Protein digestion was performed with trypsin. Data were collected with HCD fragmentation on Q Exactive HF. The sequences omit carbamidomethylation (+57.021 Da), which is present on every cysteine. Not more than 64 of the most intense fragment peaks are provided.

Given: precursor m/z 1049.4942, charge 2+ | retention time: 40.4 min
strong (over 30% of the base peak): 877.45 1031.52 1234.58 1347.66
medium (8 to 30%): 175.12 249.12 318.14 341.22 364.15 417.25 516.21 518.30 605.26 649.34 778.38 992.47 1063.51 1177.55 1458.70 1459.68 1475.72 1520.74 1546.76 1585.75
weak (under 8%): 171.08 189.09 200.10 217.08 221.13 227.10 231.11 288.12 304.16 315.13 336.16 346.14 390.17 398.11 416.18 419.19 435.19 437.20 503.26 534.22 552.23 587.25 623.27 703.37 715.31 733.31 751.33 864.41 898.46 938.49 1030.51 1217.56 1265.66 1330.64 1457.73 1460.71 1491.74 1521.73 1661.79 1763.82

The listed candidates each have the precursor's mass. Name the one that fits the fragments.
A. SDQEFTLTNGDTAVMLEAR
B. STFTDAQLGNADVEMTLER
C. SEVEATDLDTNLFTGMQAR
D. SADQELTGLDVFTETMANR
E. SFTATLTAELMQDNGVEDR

Answer: B
Compare the matched b and y ions: 3 for A, 22 for B, 2 for C, 1 for D and 3 for E.

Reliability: 99%
Marked peaks: 175.12 is y1 | 304.16 is y2 | 417.25 is y3 | 518.30 is y4 | 649.34 is y5 | 778.38 is y6 | 877.45 is y7 | 992.47 is y8 | 1063.51 is y9 | 1177.55 is y10 | 1234.58 is y11 | 1347.66 is y12 | 1475.72 is y13 | 1546.76 is y14 | 1661.79 is y15 | 189.09 is b2 | 336.16 is b3 | 437.20 is b4 | 552.23 is b5 | 623.27 is b6 | 751.33 is b7 | 864.41 is b8 | 1330.64 is y12-NH3 | 1458.70 is y13-NH3 | 171.08 is b2-H2O | 318.14 is b3-H2O | 419.19 is b4-H2O | 534.22 is b5-H2O | 605.26 is b6-H2O | 733.31 is b7-H2O | 200.10 is AQ internal | 217.08 is TD internal | 221.13 is TF-CO internal | 231.11 is TF-H2O internal | 249.12 is TF internal | 288.12 is TDA internal | 315.13 is DAQ internal | 346.14 is FTD-H2O internal | 364.15 is FTD internal | 416.18 is TDAQ internal | 435.19 is FTDA internal